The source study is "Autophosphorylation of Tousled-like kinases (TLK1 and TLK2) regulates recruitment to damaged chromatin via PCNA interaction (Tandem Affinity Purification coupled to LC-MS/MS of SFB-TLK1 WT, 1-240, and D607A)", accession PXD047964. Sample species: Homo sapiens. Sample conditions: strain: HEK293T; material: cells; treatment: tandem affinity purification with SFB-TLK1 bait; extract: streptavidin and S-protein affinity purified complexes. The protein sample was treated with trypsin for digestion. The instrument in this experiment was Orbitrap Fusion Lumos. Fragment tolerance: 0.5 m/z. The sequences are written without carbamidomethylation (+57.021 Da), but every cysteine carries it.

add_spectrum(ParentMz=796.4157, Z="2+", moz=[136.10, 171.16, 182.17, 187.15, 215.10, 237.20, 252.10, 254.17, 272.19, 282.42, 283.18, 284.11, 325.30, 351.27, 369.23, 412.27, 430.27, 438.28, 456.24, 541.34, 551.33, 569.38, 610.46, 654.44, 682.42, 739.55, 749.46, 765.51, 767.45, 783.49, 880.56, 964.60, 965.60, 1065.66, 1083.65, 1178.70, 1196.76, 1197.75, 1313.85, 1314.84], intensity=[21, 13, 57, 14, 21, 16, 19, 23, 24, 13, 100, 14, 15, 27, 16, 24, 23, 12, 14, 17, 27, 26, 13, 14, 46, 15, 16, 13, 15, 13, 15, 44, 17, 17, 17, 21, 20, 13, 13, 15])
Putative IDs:
- GLTASPTPPSSSIITY - almost certain
PTMs: none; Chemical formula: C71H114N16O25; Theoretical neutral mass: 1590.8141 Da; Precursor error: +1.7 ppm; Cleavages seen: 9 of 15; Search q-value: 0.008; Order not fixed by the main ion series: G1-L2, A4-S5, P8-S12
Explained peaks:
182.17	y(1)
283.18	y(2)
964.60	y(9)
1065.66	y(10)
171.16	b(2)
272.19	b(3)
430.27	b(5)
1083.65	b(12)
1196.76	b(13)
254.17	b(3)-H2O
325.30	b(4)-H2O
412.27	b(5)-H2O
610.46	b(7)-H2O
1178.70	b(13)-H2O
136.10	imm. Y
965.60	y(9) 13C
1197.75	b(13) 13C